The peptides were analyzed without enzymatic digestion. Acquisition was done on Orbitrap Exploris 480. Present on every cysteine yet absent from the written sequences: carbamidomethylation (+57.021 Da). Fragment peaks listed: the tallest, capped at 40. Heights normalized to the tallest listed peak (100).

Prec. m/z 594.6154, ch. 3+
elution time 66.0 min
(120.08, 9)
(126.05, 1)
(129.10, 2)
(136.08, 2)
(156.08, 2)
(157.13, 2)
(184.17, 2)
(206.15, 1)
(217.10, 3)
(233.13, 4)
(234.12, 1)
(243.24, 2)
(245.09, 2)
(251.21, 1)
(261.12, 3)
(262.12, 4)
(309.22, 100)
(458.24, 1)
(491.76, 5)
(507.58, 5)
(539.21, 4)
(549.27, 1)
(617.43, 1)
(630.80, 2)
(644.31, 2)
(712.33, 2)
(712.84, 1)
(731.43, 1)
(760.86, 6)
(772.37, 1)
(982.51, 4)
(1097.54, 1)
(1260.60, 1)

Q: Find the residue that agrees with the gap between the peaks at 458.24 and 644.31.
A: Difference 186.07, in line with tryptophan (W) (residue mass 186.08).

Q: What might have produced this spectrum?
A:
1. FNPYYDPLQWKSSH, 0.99

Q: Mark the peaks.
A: imm F at 120.08; imm Y at 136.08; y1+ at 156.08; a2+ at 234.12; b2-NH3+ at 245.09; b2+ at 262.12; y4+ at 458.24; y8++ at 491.76; y12+++ at 507.58; int. PYYD at 539.21; y9++ at 549.27; y10++ at 630.80; y5+ at 644.31; y11++ at 712.33; y12++ at 760.86; y6+ at 772.37; y8+ at 982.51; y9+ at 1097.54; y10+ at 1260.60